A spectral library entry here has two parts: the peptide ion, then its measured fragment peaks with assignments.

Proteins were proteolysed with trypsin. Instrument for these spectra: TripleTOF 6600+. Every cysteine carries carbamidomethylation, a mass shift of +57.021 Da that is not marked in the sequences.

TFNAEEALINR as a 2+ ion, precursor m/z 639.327
x: 120.078, i: 2222, assignment: imm(F)
x: 143.116, i: 3333
x: 173.095, i: 1111
x: 173.125, i: 1111
x: 207.076, i: 1111
x: 207.108, i: 1111
x: 221.132, i: 4443, assignment: a2
x: 249.121, i: 3333, assignment: b2
x: 262.114, i: 2222
x: 342.169, i: 2222
x: 363.166, i: 5015, assignment: b3
x: 516.146, i: 1111
x: 516.197, i: 1111
x: 563.248, i: 2222, assignment: b5
x: 581.828, i: 2222
x: 582.289, i: 2222
x: 586.368, i: 5552, assignment: y5
x: 596.364, i: 1111
x: 596.422, i: 1111
x: 624.935, i: 1111
x: 624.973, i: 1111
x: 657.258, i: 2222
x: 660.328, i: 1111
x: 675.256, i: 1111, assignment: b6-NH3
x: 675.315, i: 1111
x: 693.291, i: 2222
x: 715.401, i: 2222, assignment: y6
x: 808.376, i: 2222
x: 844.460, i: 5552, assignment: y7
x: 915.491, i: 3333, assignment: y8
x: 925.462, i: 2222
x: 990.483, i: 949
x: 1017.568, i: 949
x: 1021.403, i: 949
x: 1022.364, i: 949
x: 1023.689, i: 949
x: 1026.288, i: 949
x: 1029.528, i: 10000, assignment: y9
x: 1043.558, i: 949
x: 1056.402, i: 949
x: 1187.577, i: 2222
x: 1188.599, i: 949
x: 1247.443, i: 949
x: 1265.671, i: 949
x: 1301.687, i: 949
x: 1319.642, i: 949
x: 1493.773, i: 949
x: 1496.894, i: 1010
Probability correct: 0.99